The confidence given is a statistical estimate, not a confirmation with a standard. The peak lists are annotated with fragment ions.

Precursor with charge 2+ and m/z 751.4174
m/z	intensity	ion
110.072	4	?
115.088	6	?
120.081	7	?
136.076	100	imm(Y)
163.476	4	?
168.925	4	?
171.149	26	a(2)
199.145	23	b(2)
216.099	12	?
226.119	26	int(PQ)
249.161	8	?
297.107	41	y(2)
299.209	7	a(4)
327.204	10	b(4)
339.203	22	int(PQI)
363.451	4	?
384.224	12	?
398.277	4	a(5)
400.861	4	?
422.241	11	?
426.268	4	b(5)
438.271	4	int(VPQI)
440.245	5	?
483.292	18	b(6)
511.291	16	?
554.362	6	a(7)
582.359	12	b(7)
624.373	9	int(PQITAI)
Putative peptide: VVAGVGVPQITAIYD
Reliability: highly likely
Modifications: none; Formula: C69H112N16O21; Calculated monoisotopic mass: 1500.8188 Da; Error: +1.0 ppm; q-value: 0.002; Protein: Inosine-5'-monophosphate dehydrogenase (guaB, P21879); Residues: 312-326; Protein's organism: Bacillus subtilis; Neutral mass: 1500.820 Da; Order not shown by the fragments: A3-G4, P8-I13, Y14-D15

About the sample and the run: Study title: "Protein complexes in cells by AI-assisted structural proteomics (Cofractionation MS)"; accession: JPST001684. The sample is from Bacillus subtilis subsp. subtilis str. 168. Experimental condition: strain: 168. Cleavage enzyme: trypsin. Instrument = Q Exactive.